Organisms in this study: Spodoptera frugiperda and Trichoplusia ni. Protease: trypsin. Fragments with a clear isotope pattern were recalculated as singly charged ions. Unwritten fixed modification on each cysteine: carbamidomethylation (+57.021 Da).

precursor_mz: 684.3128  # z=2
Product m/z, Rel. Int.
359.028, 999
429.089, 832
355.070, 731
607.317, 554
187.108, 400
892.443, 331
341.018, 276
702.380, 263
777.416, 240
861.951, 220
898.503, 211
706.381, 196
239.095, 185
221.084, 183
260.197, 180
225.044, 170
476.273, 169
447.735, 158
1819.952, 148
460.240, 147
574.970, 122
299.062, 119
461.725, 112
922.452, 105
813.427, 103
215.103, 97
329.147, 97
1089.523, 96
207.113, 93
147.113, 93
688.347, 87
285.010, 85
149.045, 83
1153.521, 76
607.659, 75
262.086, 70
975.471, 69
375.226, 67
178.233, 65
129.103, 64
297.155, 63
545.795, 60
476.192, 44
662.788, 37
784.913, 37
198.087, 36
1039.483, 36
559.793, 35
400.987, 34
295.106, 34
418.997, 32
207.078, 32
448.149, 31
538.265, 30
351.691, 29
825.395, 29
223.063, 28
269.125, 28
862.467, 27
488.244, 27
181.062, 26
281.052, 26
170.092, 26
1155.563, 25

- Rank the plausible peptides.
  DVNM(+15.99)DAVMTDLK
Confidence: 99%

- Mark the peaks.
  147.113 y1
260.197 y2
375.226 y3
476.273 y4
607.317 y5
706.381 y6
777.416 y7
892.443 y8
1039.483 y9
1153.521 y10
215.103 b2
329.147 b3
129.103 y1-H2O
1089.523 y10-CH4SO
187.108 a2
448.149 NM(+15.99)DA internal

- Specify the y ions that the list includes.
  y1, y2, y3, y4, y5, y6, y7, y8, y9 and y10.

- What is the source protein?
  Protein lethal(2)k10201-like (LOC113506530, A0A7E5WXD0, Trichoplusia ni), residues 215 to 226.

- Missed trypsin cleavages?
  No missed sites.